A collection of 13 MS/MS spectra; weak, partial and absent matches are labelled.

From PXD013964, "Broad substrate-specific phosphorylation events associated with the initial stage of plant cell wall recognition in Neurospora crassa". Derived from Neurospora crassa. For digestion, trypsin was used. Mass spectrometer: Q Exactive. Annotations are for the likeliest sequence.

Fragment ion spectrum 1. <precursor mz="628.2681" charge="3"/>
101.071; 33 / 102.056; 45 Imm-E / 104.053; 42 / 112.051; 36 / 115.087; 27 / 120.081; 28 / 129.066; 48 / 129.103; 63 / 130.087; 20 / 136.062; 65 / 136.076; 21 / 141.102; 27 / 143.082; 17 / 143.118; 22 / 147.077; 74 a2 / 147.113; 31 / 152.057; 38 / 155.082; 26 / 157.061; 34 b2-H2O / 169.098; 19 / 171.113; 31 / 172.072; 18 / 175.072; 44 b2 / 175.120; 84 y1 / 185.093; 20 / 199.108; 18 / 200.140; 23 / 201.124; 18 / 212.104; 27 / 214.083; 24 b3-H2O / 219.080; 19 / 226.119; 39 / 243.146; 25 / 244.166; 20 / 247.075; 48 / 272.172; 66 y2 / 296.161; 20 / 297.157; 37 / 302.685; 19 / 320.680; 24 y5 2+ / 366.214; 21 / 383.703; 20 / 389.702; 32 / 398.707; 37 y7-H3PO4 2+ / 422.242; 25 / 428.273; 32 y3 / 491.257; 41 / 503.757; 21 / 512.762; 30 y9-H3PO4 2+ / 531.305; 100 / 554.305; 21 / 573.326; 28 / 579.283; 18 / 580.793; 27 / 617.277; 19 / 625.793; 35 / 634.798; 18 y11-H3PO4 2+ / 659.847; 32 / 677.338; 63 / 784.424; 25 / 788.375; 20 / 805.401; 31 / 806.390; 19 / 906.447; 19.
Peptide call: SSGNGLEDLDSS[+79.9663]PDRPR selected as M+1 (uncertain, 50%) / SSGN[+0.9840]GLEDLDS[+79.9663]SPDRPR (outside chance, 30%) / SSGNGLEDLDS[+79.9663]SPDRPR selected as M+1 (outside chance, 15%)

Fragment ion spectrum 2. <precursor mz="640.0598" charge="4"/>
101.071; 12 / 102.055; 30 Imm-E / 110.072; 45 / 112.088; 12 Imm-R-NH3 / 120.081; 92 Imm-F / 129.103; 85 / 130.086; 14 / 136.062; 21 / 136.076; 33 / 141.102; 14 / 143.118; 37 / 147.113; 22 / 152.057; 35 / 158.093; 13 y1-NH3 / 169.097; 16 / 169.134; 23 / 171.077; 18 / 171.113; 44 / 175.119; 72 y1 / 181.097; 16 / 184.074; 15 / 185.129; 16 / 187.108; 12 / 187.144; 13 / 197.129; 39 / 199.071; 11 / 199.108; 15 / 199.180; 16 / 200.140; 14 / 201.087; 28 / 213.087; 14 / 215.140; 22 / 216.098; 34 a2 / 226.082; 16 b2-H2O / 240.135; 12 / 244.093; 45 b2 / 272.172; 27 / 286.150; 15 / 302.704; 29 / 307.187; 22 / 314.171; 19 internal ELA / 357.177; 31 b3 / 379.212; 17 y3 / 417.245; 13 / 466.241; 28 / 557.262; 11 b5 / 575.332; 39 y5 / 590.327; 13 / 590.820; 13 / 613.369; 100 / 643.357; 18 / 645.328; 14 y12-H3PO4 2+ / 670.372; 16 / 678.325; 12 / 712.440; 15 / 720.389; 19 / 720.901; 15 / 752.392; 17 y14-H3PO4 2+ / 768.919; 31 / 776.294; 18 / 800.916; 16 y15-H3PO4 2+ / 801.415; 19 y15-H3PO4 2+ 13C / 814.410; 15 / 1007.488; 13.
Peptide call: NELAELTSPTLTRPGSM[+15.9949]S[+79.9663]PVGFR selected as M+1 (uncertain, 55%) / NELAELTSPTLTRPGS[+79.9663]M[+15.9949]SPVGFR selected as M+1 (outside chance, 15%) / NELAELTSPTLT[+79.9663]RPGSM[+15.9949]SPVGFR selected as M+1 (outside chance, 5%) / anything else (outside chance, 25%)
The peaks do not settle the modification site.

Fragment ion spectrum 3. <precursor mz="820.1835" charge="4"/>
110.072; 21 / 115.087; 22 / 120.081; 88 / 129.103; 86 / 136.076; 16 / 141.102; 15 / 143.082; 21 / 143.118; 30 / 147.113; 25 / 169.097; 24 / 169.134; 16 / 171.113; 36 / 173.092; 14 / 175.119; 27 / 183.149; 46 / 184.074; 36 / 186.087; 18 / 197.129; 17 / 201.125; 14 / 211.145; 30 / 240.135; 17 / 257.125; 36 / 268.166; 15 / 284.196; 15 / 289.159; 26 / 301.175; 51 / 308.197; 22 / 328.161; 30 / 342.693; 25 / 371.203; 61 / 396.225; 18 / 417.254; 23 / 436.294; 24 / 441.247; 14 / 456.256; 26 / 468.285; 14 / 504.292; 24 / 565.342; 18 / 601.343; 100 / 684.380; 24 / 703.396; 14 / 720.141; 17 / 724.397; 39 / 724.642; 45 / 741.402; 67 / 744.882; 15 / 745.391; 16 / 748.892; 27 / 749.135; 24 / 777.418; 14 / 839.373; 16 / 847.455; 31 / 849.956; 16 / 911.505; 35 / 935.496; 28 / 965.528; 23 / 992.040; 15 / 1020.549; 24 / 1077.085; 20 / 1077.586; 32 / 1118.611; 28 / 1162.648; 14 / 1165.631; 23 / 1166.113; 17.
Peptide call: no confident match

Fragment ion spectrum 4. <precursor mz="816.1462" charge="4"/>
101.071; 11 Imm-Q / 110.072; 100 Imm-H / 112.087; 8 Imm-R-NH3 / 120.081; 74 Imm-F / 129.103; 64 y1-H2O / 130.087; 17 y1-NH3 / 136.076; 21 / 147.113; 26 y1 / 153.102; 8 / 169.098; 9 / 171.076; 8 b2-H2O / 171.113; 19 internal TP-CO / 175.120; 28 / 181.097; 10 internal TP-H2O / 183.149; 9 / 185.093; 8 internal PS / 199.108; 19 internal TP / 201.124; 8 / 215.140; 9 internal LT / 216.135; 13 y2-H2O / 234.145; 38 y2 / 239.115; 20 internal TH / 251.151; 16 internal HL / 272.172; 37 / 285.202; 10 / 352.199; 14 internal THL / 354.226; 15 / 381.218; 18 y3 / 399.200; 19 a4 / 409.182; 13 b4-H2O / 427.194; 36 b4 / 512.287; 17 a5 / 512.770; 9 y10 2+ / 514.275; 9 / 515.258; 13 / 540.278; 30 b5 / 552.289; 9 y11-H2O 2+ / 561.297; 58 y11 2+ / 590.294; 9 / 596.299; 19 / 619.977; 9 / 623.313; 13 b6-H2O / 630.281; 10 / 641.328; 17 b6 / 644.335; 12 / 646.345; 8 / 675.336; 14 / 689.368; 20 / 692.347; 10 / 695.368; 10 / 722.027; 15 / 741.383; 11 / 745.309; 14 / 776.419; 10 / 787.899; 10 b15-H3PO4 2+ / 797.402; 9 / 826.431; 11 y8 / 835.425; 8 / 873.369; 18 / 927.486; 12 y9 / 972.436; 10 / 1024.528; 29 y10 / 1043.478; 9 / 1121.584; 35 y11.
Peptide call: STTHLTPT[+79.9663]PSRPSTQHGATTPPTGSSTLFSK selected as M+1 (uncertain, 50%) / STTHLTPTPS[+79.9663]RPSTQHGATTPPTGSSTLFSK selected as M+1 (outside chance, 15%) / STTHLTPTPSRPS[+79.9663]TQHGATTPPTGSSTLFSK selected as M+1 (outside chance, 10%) / STTHLTPTPSRPST[+79.9663]QHGATTPPTGSSTLFSK selected as M+1 (outside chance, 5%) / anything else (outside chance, 20%)
The peaks do not settle the modification site.

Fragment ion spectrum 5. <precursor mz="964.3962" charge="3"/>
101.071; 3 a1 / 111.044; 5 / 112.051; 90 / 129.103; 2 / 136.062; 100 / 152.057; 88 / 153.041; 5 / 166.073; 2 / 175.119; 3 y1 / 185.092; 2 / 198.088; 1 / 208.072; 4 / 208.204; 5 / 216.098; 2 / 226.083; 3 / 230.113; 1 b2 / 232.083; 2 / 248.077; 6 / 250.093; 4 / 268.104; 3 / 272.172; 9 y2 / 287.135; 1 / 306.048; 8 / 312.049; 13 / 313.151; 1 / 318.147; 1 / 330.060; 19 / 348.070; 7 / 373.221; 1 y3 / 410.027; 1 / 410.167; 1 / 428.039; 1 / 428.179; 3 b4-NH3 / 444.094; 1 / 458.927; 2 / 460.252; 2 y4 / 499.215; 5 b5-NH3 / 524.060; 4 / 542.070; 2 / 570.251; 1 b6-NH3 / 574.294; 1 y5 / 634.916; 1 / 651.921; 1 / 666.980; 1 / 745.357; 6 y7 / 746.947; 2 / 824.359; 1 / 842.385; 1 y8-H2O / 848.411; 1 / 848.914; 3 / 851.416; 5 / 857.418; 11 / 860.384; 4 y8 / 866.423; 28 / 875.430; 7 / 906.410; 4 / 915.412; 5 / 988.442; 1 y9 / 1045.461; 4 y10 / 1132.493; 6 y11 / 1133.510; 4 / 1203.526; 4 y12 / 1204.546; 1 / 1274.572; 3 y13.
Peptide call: QTSQAAAS[+79.9663]NPTS[+79.9663]PSQAASGQDGNNSTPR selected as M+1 (uncertain, 60%) / QTSQAAAS[+79.9663]NPTSPS[+79.9663]QAASGQDGNNSTPR selected as M+1 (outside chance, 10%) / QTSQAAAS[+79.9663]NPT[+79.9663]SPSQAASGQDGNNSTPR selected as M+1 (outside chance, 10%) / QTSQAAASNPTS[+79.9663]PS[+79.9663]QAASGQDGNNSTPR selected as M+1 (outside chance, 5%) / anything else (outside chance, 15%)
The peaks do not settle the modification site.

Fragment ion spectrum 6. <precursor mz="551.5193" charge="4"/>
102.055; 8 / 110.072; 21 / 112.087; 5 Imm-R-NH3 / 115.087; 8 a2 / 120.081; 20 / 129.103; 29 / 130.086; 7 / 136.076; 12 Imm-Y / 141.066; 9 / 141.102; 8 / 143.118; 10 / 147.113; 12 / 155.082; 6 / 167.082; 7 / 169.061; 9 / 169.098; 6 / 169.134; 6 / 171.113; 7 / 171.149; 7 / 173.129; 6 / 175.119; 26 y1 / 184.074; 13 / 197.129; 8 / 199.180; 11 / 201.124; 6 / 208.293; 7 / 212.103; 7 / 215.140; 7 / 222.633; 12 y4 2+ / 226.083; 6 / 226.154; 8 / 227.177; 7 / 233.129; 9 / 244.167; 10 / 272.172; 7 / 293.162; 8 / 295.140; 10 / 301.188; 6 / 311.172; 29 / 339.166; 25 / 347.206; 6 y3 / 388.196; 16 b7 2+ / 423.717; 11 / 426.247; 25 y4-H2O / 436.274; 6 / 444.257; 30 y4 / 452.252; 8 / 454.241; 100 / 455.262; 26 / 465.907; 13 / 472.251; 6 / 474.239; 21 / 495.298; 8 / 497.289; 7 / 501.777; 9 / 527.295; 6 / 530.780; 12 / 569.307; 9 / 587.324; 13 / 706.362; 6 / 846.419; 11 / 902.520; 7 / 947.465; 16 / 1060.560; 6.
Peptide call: AAPYDTRPPS[+79.9663]PPTVDIPATR selected as M+1 (outside chance, 30%) / anything else (favoured, 70%)

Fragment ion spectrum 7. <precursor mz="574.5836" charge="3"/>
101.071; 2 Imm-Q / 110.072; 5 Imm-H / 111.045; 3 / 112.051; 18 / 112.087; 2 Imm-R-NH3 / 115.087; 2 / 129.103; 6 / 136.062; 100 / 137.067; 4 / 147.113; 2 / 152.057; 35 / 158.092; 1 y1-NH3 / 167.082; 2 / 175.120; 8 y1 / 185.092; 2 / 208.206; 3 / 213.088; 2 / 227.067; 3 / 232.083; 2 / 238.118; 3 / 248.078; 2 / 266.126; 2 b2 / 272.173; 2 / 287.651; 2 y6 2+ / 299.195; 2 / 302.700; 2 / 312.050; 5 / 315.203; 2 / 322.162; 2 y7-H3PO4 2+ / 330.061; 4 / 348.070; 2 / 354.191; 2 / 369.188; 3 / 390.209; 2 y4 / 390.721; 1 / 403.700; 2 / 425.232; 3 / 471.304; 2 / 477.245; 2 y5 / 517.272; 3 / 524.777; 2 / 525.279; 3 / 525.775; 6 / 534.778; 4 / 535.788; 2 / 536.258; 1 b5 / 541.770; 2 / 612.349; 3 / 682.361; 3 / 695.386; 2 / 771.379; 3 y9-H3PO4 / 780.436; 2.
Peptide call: HQVNGSASAGAS[+79.9663]PSGTGR selected as M+1 (uncertain, 55%) / anything else (uncertain, 45%)

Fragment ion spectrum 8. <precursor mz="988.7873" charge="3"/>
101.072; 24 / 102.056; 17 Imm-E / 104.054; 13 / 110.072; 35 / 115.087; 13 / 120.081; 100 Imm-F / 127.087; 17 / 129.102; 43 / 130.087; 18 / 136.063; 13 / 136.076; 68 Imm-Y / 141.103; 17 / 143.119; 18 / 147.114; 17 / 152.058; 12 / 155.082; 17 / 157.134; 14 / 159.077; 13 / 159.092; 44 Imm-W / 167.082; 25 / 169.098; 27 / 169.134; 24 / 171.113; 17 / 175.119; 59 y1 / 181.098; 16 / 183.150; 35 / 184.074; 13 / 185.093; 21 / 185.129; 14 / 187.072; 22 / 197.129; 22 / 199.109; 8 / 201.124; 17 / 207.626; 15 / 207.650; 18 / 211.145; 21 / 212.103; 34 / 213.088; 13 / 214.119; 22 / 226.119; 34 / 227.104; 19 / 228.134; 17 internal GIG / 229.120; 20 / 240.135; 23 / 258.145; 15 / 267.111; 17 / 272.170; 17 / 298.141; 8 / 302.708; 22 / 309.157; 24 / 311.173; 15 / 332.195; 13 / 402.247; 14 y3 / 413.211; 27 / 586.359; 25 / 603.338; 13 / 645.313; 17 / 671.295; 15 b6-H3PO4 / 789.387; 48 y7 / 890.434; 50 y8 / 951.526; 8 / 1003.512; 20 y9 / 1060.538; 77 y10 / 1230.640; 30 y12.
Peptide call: WGDSRS[+79.9663]PAFGELDAYGIGLTGSNELNR selected as M+2 (favoured, 65%) / WGDS[+79.9663]RSPAFGELDAYGIGLTGSNELNR selected as M+2 (outside chance, 20%)
The peaks do not settle the modification site.

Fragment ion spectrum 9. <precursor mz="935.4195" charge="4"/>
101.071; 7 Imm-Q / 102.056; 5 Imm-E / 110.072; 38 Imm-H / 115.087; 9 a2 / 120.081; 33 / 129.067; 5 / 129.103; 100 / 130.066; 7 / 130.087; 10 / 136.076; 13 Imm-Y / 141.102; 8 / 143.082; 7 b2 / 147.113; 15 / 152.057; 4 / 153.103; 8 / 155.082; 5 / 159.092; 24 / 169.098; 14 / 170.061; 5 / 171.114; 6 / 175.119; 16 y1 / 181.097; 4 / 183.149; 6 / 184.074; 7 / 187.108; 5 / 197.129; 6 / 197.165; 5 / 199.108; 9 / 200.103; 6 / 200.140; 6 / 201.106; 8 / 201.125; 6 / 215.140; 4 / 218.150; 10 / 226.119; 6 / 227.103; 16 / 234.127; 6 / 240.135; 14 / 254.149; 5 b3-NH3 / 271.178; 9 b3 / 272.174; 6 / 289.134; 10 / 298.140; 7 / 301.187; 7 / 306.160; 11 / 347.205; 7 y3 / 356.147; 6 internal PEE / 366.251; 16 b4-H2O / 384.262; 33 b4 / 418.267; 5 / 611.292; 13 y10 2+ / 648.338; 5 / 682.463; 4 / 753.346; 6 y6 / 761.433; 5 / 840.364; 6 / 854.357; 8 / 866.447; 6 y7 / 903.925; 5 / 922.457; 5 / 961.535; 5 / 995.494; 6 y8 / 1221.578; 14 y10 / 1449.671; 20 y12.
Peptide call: AAKLPSEGGS[+79.9663]GHDAHQLEEGHVPMPEEIQYDTAR selected as M+2 (outside chance, 35%) / AAKLPS[+79.9663]EGGSGHDAHQLEEGHVPMPEEIQYDTAR selected as M+2 (outside chance, 30%) / AAKLPS[+79.9663]EGGSGHDAHQ[+0.9840]LEEGHVPMPEEIQYDTAR selected as M+1 (outside chance, 25%)

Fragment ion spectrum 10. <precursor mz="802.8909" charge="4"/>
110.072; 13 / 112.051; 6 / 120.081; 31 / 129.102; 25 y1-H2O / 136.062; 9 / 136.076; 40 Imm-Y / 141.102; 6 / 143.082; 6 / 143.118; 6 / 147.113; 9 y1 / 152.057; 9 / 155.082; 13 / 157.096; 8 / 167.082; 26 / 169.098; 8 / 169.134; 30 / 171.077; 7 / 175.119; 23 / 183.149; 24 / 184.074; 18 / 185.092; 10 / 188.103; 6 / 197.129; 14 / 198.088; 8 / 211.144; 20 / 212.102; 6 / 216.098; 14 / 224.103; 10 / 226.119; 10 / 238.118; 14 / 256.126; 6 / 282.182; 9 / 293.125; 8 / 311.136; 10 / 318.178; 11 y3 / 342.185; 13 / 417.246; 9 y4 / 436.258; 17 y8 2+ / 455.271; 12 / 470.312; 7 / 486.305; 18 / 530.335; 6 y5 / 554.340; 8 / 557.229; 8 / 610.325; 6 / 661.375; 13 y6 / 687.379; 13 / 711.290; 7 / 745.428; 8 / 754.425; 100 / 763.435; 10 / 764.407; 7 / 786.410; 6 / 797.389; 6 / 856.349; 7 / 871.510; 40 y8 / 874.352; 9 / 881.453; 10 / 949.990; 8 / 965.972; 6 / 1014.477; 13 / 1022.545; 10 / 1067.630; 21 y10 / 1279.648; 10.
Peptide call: ESTSS[+79.9663]PSAYPGSSPLAATNPSAPVPIMLVGNK selected as M+1 (outside chance, 20%) / ESTSSPSAY[+79.9663]PGSSPLAATNPSAPVPIMLVGNK selected as M+1 (outside chance, 15%) / ESTSSPSAYPGSS[+79.9663]PLAATNPSAPVPIMLVGNK selected as M+1 (outside chance, 5%) / ESTS[+79.9663]SPSAYPGSSPLAATNPSAPVPIMLVGNK selected as M+1 (outside chance, 5%) / anything else (uncertain, 55%)
The peaks do not settle the modification site.

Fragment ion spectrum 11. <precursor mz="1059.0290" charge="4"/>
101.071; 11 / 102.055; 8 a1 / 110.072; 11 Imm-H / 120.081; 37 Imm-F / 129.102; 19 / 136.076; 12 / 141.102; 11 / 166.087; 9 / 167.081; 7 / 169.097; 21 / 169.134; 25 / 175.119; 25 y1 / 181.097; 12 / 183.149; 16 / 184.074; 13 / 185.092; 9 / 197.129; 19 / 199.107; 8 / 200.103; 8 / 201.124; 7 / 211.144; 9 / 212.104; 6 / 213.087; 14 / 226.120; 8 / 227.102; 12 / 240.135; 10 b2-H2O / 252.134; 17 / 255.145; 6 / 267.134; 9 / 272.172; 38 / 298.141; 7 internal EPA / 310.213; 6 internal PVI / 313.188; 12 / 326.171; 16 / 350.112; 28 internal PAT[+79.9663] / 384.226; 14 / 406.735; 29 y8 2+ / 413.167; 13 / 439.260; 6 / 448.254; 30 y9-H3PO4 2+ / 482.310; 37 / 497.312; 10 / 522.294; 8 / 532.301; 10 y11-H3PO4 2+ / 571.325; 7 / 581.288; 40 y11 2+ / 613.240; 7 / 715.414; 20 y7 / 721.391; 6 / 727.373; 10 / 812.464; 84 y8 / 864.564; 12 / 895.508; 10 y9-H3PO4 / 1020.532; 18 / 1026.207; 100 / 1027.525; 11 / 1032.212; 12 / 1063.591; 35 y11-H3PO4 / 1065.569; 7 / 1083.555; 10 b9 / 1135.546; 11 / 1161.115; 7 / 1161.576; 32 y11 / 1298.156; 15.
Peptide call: EKVDLFVHDPS[+79.9663]EPAISHAPTPAPVIETIPAT[+79.9663]PPASSVVR selected as M+1 (outside chance, 25%) / EKVDLFVHDPSEPAISHAPT[+79.9663]PAPVIETIPAT[+79.9663]PPASSVVR selected as M+1 (outside chance, 20%) / EKVDLFVHDPSEPAIS[+79.9663]HAPTPAPVIETIPAT[+79.9663]PPASSVVR selected as M+1 (outside chance, 10%) / anything else (uncertain, 45%)
The peaks do not settle the modification site.

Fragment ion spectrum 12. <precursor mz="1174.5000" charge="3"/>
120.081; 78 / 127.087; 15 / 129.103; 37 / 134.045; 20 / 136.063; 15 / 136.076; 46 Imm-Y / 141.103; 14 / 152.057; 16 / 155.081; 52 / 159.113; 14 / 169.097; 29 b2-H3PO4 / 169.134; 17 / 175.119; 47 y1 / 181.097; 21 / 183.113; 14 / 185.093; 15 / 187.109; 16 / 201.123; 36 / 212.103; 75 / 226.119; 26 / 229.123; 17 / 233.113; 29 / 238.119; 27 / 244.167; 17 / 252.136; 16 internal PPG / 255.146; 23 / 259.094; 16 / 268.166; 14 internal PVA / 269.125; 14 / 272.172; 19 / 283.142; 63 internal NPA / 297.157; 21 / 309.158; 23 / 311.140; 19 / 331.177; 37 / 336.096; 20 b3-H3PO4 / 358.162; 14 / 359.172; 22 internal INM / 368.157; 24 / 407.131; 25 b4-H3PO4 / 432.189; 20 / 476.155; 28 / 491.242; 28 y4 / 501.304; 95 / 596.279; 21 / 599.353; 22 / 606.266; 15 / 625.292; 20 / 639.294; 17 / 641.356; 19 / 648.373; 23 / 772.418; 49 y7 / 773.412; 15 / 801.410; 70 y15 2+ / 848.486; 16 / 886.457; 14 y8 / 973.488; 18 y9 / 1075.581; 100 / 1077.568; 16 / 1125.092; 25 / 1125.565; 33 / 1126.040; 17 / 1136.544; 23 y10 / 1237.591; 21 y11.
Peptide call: S[+79.9663]VS[+79.9663]ASVGPVAEGDESADNSPPGLTYSNPAINMAR selected as M+1 (outside chance, 35%) / S[+79.9663]VSASVGPVAEGDESADNS[+79.9663]PPGLTYSNPAINMAR selected as M+1 (outside chance, 20%) / S[+79.9663]VSAS[+79.9663]VGPVAEGDESADNSPPGLTYSNPAINMAR selected as M+1 (outside chance, 10%) / S[+79.9663]VSASVGPVAEGDES[+79.9663]ADNSPPGLTYSNPAINMAR selected as M+1 (outside chance, 5%) / anything else (outside chance, 30%)
The peaks do not settle the modification site.

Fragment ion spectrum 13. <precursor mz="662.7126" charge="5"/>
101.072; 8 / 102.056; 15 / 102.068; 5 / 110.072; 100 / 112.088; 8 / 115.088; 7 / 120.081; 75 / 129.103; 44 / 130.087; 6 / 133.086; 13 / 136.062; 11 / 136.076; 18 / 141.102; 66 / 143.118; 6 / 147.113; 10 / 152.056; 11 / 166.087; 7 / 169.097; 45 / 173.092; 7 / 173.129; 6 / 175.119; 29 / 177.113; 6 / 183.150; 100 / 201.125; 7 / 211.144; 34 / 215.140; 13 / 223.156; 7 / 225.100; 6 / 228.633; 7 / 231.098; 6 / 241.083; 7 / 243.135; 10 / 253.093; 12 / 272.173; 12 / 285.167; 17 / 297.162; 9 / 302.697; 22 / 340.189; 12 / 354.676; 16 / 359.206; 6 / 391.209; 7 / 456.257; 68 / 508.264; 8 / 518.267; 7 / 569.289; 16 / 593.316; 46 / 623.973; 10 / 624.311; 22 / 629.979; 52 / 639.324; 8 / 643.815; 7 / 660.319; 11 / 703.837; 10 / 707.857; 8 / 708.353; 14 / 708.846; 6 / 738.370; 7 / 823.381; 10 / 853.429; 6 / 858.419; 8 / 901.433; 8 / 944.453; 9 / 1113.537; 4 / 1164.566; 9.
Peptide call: unidentified